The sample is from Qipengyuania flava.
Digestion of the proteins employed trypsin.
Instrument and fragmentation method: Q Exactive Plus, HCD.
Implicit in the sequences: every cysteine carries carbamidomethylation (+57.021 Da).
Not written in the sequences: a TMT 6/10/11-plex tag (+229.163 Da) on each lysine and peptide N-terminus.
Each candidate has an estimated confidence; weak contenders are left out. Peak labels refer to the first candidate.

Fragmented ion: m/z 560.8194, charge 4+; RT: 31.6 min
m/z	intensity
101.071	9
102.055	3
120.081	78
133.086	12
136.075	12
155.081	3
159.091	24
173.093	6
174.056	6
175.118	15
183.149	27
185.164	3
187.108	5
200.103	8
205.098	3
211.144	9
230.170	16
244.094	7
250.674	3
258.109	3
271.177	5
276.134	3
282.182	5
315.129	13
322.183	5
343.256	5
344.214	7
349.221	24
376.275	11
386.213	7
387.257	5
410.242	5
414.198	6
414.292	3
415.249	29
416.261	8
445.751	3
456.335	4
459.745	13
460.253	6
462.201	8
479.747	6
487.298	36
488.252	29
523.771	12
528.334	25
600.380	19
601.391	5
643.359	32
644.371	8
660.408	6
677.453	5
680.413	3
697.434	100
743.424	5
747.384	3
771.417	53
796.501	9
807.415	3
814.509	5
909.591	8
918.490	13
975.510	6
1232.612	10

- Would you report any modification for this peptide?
  No, none.

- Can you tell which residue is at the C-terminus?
  It is arginine (R).

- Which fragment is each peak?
  * 697.434 = y6
* 120.081 = imm. F
* 771.417 = b5
* 487.298 = y4
* 643.359 = b4
* 415.249 = b2
* 183.149 = internal PI-CO
* 528.334 = b3
* 349.221 = y6²⁺
* 600.380 = y5
* 230.170 = tag ion
* 175.118 = y1
* 315.129 = internal GAAD
* 918.490 = b6
* 1232.612 = b10
* 211.144 = internal PI
* 796.501 = y7
* 101.071 = imm. Q
* 200.103 = internal AQ
* 416.261 = y3
* 909.591 = y8
* 344.214 = b1
* 244.094 = internal DQ
* 975.510 = b7
* 387.257 = a2
* 410.242 = internal PIAQ
* 282.182 = internal PIA
* 271.177 = y2-NH3
* 743.424 = a5
* 680.413 = y6-NH3
* 205.098 = internal FG
* 258.109 = internal AAD
* 276.134 = internal QF

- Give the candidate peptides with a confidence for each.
  NALDQFGAADVLVPIAQLR
Confidence: confident, 99%

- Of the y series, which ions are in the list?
  y1, y3, y4, y5, y6, y7 and y8.